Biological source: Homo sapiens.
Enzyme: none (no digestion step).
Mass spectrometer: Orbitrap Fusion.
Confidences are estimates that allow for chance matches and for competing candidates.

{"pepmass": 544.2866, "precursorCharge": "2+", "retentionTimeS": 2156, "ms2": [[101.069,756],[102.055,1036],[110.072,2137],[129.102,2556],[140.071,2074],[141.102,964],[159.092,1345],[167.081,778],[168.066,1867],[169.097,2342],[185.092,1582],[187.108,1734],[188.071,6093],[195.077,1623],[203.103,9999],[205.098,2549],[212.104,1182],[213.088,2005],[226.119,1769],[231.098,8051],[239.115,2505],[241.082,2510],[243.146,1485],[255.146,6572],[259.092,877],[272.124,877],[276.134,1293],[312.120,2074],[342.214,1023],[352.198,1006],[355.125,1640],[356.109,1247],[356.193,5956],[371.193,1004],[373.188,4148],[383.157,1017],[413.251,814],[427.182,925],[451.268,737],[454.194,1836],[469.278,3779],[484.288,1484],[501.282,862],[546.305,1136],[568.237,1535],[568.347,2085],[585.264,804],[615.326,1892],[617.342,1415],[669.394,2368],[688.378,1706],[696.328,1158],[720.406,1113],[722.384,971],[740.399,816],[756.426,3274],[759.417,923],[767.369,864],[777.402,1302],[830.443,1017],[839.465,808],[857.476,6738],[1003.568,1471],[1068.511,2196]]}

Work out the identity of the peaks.
255.15 = y2; 356.19 = y3; 469.28 = y4; 568.35 = y5; 669.39 = y6; 756.43 = y7; 857.48 = y8; 231.10 = b2; 451.27 = y4-18; 839.47 = y8-18; 213.09 = b2-18; 203.10 = a2; 239.12 = int. TH; 352.20 = int. ITH; 102.06 = imm(E); 110.07 = imm(H)

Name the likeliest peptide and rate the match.
TETSTVITHV
Estimated confidence: 0.99

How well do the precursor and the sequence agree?
The theoretical value, m/z 544.2851, yields a relative error of +2.7 ppm.

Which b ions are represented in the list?
b2.

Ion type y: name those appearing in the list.
y2, y3, y4, y5, y6, y7 and y8.